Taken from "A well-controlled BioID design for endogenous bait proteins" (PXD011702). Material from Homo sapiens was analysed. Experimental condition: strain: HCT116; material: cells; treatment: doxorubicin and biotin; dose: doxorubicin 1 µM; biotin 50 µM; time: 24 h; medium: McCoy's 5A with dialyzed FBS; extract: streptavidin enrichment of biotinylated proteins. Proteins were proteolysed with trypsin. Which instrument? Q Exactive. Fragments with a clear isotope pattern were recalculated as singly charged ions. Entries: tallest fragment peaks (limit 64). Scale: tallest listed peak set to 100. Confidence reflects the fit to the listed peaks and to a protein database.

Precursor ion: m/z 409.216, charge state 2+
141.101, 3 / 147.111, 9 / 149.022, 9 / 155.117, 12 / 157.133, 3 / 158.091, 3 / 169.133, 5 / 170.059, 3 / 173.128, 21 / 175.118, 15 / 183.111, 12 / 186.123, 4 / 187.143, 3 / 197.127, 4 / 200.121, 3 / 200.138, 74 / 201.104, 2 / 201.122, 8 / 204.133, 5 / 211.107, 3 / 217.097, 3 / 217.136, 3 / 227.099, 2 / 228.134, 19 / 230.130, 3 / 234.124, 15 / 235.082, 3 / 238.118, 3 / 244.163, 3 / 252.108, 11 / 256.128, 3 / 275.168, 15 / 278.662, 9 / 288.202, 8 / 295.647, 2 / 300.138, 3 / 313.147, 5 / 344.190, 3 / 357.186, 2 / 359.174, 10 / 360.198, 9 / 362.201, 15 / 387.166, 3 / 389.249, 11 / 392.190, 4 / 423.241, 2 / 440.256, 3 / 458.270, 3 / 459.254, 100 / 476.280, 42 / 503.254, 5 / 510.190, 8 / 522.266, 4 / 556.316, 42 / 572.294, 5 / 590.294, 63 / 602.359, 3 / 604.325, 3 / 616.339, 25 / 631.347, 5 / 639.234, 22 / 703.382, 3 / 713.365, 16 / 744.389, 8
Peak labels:
ion	m/z
y1	147.111
y2	204.133
y3	275.168
y4	362.201
y5	459.254
y5^2	230.130
y6	590.294
y6^2	295.647
y7	703.382
b2	228.134
b3	359.174
y2-H2O	186.123
y4-H2O	344.190
b2-NH3	211.107
a2	200.138
PSA-H2O internal	238.118
PSA internal	256.128
PSAG internal	313.147
MPSA internal	387.166
Suggested sequence: NLMPSAGK (high, 99%)
Formula: C34H60N10O11S
Calculated mass: 816.4164 Da
Intensity explained: 47%
Bond coverage: 7 of 7
Protein: Proliferation marker protein Ki-67 (MKI67, P46013)
Protein positions: 1287-1294
Stretches of unproven order: none